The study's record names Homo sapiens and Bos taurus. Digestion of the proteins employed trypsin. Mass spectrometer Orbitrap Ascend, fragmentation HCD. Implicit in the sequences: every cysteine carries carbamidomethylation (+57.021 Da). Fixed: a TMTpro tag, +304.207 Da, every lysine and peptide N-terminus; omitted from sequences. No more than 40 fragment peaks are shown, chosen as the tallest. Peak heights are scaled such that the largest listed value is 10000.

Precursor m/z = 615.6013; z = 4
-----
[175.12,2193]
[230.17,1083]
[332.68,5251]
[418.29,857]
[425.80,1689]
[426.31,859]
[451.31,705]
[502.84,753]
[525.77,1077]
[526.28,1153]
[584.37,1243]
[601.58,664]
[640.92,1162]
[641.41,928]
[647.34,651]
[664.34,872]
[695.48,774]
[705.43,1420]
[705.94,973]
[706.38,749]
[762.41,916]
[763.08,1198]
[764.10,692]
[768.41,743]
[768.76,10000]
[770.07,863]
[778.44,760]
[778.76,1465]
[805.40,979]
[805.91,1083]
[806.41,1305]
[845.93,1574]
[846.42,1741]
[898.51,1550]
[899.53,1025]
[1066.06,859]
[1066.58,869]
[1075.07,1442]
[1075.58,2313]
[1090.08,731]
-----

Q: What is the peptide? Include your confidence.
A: LKPGYLEATVDWFRR
Assignment confidence: 99%

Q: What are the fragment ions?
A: {"y1": 175.12, "y4^2+": 332.68, "b1": 418.29, "b2^2+": 425.80, "b4^2+": 502.84, "y8^2+": 525.77, "y8^2+ isotope": 526.28, "b5^2+": 584.37, "b7^2+": 705.43, "y13^2+": 805.40, "y13^2+ isotope": 805.91, "y13^2+ 2nd isotope": 806.41, "b11^2+": 898.51}

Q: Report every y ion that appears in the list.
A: y1, y4, y8 and y13.

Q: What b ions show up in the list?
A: b1, b2, b4, b5, b7 and b11.